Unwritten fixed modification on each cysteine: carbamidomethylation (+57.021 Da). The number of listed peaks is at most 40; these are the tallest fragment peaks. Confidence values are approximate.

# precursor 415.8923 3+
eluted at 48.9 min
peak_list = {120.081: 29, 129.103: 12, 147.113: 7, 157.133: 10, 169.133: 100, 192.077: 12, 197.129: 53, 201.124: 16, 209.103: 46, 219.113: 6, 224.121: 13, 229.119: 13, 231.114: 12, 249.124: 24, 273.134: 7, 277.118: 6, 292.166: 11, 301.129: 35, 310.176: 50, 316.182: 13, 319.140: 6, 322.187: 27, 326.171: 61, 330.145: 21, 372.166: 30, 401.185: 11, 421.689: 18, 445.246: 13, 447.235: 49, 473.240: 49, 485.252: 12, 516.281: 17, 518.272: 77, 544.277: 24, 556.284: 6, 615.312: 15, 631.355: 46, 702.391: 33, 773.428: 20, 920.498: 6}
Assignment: PVEFAALAHYK
ID confidence: 99%
Modified residues: none; Formula: C60H88N14O15; Theoretical neutral mass: 1244.6554 Da; Precursor mass error: -0.2 ppm; Cleavages seen: 9 of 10; Source protein: Protein adenylyltransferase FICD (FICD, Q9BVA6); Protein positions: 348-358
Explained peaks: 169.13 -> a(2), 518.27 -> y(4), 326.17 -> b(3), 197.13 -> b(2), 310.18 -> y(2), 473.24 -> b(4), 447.24 -> y(3), 631.36 -> y(5), 209.10 -> internal-AH, 301.13 -> internal-HY, 702.39 -> y(6), 372.17 -> internal-AHY, 120.08 -> imm(F), 322.19 -> internal-LAH, 249.12 -> internal-EF-CO, 544.28 -> b(5), 773.43 -> y(7), 516.28 -> a(5), 201.12 -> internal-VE-CO, 615.31 -> b(6), 224.12 -> y(3)(2+), 229.12 -> internal-VE, 445.25 -> a(4), 316.18 -> y(5)(2+), 129.10 -> y(1)-H2O, 485.25 -> internal-LAHY, 292.17 -> y(2)-H2O, 273.13 -> internal-HY-CO, 147.11 -> y(1), 277.12 -> internal-EF, 219.11 -> internal-FA, 920.50 -> y(8)

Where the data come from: The sample comes from Homo sapiens. Experimental condition: method: LC-MS/MS Q Exactive. Fragmentation was carried out by HCD.